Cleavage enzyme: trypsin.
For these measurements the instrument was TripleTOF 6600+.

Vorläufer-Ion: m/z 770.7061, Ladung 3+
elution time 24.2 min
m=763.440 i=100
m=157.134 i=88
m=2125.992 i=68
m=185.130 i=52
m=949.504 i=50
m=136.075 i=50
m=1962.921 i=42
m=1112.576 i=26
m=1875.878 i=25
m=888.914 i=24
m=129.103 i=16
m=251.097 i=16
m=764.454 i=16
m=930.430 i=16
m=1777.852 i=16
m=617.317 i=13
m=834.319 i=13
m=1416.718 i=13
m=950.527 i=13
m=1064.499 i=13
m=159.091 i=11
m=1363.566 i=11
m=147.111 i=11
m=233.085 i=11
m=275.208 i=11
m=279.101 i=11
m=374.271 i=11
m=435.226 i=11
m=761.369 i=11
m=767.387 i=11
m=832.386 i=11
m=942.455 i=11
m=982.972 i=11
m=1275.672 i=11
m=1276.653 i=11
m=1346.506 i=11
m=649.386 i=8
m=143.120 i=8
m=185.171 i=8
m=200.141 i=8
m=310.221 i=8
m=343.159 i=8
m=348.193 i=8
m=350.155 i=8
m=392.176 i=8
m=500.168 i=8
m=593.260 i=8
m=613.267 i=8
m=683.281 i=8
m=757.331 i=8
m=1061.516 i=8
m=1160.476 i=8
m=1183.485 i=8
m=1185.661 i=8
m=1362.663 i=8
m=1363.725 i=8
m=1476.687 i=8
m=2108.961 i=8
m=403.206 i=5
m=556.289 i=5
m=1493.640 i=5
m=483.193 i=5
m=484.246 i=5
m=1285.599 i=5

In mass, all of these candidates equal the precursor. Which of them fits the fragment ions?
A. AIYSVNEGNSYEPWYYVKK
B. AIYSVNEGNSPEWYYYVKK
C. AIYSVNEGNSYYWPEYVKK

Result: C, AIYSVNEGNSYYWPEYVKK. For the b and y ions, the match counts are 14 for A, 13 for B and 16 for C.

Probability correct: 99%
Explained peaks: 129.103 y1-H2O; 136.075 Imm-Y; 147.111 y1; 157.134 a2; 159.091 Imm-W; 185.130 b2; 275.208 y2; 343.159 internal VNE; 348.193 b3; 374.271 y3; 435.226 b4; 763.440 y6; 767.387 y12++; 888.914 y14++; 930.430 b9-H2O; 949.504 y7; 1112.576 y8; 1362.663 y10; 1476.687 y11; 1875.878 y15; 1962.921 y16; 2108.961 y17-NH3; 2125.992 y17